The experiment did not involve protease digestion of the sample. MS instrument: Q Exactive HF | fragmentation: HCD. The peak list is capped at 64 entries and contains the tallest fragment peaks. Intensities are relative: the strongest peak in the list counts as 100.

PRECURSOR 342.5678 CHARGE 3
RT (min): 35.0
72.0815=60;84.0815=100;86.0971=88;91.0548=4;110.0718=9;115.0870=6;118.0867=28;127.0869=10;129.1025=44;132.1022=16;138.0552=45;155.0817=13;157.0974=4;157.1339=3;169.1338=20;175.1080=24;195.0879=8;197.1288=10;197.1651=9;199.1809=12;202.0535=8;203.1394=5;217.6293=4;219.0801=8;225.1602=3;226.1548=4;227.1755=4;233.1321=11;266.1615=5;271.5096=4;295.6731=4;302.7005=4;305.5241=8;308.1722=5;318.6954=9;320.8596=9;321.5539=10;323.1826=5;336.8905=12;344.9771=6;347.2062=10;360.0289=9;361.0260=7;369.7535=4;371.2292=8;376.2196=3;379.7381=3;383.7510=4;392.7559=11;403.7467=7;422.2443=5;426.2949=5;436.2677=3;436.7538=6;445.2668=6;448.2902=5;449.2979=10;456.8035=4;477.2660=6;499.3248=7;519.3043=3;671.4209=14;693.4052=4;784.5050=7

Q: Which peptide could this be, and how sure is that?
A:
1. KLLSRPKAI [0.99]

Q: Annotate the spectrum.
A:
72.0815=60 [?];84.0815=100 [K-NH3 immonium];86.0971=88 [L/I immonium];91.0548=4 [?];110.0718=9 [?];115.0870=6 [?];118.0867=28 [?];127.0869=10 [?];129.1025=44 [?];132.1022=16 [y1];138.0552=45 [?];155.0817=13 [?];157.0974=4 [?];157.1339=3 [?];169.1338=20 [b3-H2O++];175.1080=24 [?];195.0879=8 [?];197.1288=10 [?];197.1651=9 [?];199.1809=12 [?];202.0535=8 [?];203.1394=5 [y2];217.6293=4 [?];219.0801=8 [?];225.1602=3 [b2-NH3];226.1548=4 [?];227.1755=4 [?];233.1321=11 [?];266.1615=5 [?];271.5096=4 [?];295.6731=4 [?];302.7005=4 [?];305.5241=8 [?];308.1722=5 [?];318.6954=9 [?];320.8596=9 [?];321.5539=10 [?];323.1826=5 [?];336.8905=12 [precursor-NH3+++];344.9771=6 [?];347.2062=10 [?];360.0289=9 [?];361.0260=7 [?];369.7535=4 [?];371.2292=8 [?];376.2196=3 [?];379.7381=3 [?];383.7510=4 [y7-H2O++];392.7559=11 [y7++];403.7467=7 [?];422.2443=5 [?];426.2949=5 [?];436.2677=3 [?];436.7538=6 [?];445.2668=6 [?];448.2902=5 [?];449.2979=10 [y8++];456.8035=4 [?];477.2660=6 [?];499.3248=7 [?];519.3043=3 [?];671.4209=14 [y6];693.4052=4 [?];784.5050=7 [y7]

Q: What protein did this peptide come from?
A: Nucleotidyltransferase MB21D2 (MB21D2, Q8IYB1), residues 319 to 327.